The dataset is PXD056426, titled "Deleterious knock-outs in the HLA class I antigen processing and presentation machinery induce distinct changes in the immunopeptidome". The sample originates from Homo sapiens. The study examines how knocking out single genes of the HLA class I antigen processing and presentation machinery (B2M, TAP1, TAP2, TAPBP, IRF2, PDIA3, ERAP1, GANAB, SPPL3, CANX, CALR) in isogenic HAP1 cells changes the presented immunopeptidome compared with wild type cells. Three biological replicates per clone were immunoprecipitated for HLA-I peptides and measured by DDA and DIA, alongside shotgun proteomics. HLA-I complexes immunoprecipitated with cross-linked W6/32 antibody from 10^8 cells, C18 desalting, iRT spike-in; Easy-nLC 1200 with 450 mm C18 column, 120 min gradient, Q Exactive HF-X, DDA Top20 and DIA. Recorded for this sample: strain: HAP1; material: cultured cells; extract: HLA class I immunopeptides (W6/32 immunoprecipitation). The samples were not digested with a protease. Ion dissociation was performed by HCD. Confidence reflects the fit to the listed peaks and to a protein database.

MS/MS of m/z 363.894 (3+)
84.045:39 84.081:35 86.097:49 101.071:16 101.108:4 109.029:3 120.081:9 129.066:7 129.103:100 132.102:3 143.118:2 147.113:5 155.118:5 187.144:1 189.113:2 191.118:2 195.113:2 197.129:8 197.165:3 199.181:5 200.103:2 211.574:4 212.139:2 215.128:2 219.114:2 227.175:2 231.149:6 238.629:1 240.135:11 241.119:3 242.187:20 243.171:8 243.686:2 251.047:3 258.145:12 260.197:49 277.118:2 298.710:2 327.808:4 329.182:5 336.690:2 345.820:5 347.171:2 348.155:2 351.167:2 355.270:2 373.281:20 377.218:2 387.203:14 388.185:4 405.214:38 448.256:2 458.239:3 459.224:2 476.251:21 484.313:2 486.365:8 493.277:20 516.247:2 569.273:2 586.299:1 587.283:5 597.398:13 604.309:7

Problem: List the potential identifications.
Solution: KEFAQIIKI - almost certain

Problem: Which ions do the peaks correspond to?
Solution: E-H2O immonium (84.045), K-NH3 immonium (84.081), L/I immonium (86.097), Q immonium (101.071), a1 (101.108), F immonium (120.081), y1 (132.102), y3++ (187.144), internal-FA-CO (191.118), internal-II-CO (199.181), internal-AQ (200.103), internal-FA (219.114), internal-II (227.175), b4++ (238.629), b2-H2O (240.135), b2-NH3 (241.119), y2-H2O (242.187), y2-NH3 (243.171), y4++ (243.686), b2 (258.145), y2 (260.197), internal-EF (277.118), internal-FAQ (347.171), internal-EFA (348.155), y3-H2O (355.270), y3 (373.281), a3 (377.218), b3-H2O (387.203), b3-NH3 (388.185), b3 (405.214), a4 (448.256), b4-H2O (458.239), b4-NH3 (459.224), b4 (476.251), y4 (486.365), b5-H2O (586.299), b5-NH3 (587.283), y5-NH3 (597.398), b5 (604.309)

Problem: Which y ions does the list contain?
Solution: y1, y2, y3 and y4.